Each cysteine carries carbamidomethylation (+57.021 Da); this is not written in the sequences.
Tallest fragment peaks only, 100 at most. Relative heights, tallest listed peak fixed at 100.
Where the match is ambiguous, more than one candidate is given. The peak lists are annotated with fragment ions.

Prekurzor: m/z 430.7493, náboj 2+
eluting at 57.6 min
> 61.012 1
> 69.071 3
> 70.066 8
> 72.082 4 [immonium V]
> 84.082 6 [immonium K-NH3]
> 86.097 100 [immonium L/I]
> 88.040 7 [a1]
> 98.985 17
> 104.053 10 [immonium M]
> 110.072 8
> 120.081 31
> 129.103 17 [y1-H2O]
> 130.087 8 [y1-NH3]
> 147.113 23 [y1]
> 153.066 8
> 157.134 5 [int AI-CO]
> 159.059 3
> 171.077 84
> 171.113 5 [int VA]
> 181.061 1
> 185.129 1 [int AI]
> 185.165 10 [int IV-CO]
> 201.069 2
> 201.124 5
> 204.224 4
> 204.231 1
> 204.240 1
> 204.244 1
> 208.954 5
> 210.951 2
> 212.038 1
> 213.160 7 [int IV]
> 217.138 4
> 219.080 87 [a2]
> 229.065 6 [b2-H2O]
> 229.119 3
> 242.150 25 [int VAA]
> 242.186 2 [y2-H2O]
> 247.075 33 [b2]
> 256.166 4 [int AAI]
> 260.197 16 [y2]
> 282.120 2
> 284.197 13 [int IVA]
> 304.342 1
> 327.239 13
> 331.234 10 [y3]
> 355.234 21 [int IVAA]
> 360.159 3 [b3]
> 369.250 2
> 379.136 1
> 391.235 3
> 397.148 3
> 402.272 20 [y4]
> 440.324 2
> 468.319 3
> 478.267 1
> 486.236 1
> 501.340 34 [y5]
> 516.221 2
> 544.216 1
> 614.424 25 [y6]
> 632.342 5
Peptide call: DMIVAAIK
Estimated confidence: firm, 99%
Lower-ranked matches: nothing close
Molecular formula: C38H69N9O11S; Mass error: +0.4 ppm; Intensity explained: 68%; Cleavages seen: 6 of 7; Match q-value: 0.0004; Measured neutral mass: 859.484 Da

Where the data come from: The peptides come from proteins digested with trypsin. Which instrument? Q Exactive.